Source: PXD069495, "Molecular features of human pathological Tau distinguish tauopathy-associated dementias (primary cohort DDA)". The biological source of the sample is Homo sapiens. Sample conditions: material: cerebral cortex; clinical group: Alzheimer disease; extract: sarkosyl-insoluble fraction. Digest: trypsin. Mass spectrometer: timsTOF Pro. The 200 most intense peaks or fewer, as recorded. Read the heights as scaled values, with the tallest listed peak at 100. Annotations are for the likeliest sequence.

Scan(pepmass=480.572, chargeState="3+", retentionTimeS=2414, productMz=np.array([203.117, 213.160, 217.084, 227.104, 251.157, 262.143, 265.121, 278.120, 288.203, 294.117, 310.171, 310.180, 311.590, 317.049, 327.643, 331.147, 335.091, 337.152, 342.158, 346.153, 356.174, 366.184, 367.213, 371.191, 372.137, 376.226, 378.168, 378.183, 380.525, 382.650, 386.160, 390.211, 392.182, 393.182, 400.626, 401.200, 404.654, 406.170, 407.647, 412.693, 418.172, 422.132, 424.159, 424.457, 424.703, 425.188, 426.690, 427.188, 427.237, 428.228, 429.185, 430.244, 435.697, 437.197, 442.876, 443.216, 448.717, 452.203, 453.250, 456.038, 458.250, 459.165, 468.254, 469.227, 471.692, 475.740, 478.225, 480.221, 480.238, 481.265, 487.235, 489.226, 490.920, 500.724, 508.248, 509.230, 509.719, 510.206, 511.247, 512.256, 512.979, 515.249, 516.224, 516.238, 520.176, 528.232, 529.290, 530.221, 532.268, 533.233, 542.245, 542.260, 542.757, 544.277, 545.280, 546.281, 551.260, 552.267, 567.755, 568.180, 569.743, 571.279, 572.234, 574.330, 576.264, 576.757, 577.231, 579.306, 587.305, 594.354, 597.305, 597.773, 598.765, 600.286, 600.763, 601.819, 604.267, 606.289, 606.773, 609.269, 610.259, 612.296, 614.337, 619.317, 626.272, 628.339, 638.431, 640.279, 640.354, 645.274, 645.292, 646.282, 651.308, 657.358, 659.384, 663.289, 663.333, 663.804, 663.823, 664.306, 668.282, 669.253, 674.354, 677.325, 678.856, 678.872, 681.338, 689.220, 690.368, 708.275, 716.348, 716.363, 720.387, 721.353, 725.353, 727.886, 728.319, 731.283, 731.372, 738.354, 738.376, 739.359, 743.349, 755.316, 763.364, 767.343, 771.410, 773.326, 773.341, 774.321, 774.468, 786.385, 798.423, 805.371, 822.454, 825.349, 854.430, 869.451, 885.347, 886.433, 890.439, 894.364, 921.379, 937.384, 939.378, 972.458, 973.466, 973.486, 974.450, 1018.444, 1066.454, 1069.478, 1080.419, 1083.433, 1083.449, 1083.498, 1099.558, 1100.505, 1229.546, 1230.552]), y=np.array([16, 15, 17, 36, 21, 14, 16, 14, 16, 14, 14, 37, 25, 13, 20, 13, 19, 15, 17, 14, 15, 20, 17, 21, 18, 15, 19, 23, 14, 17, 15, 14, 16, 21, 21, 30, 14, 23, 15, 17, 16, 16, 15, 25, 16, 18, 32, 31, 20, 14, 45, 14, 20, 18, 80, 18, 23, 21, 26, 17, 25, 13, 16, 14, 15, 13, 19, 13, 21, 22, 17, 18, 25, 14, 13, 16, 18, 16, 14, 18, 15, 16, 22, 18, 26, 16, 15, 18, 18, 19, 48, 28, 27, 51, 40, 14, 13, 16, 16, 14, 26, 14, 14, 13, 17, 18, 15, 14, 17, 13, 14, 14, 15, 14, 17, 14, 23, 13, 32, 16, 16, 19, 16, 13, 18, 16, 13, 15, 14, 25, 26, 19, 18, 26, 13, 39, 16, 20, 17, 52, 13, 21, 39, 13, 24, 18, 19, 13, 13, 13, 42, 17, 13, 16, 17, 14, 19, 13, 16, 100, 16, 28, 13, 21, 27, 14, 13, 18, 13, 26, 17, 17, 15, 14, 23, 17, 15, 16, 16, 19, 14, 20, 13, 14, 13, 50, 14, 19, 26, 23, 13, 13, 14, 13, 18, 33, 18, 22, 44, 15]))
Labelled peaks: 310.180 (y2 +YK); 544.277 (y4 +SF); 681.338 (y5 +H); 738.354 (y6 +G); 443.216 (y7^2+ +F); 972.458 (y8 +S); 1100.505 (y9 +Q); 1229.546 (y10 +E); 663.804 (y11^2+ +P); 442.876 (y11^3+); 468.254 (b4); 448.717 (b8^2+); 663.333 (y5-18); 664.306 (y5-17); 478.225 (y8-17^2+); 1083.498 (y9-17); 542.245 (y9-17^2+); 606.289 (y10-18^2+); 606.773 (y10-17^2+); 342.158 (FGH internal); 429.185 (SFGH internal); 646.282 (PEQSFG internal); 739.359 (y6 isotope); 973.466 (y8 isotope); 1230.552 (y10 isotope)
Call: IPEQSFGHSFYK, probability 0.99
Modified residues: none
Backbone bonds with an ion: 9 of 11
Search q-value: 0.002
Protein: Neurobeachin (NBEA, Q8NFP9)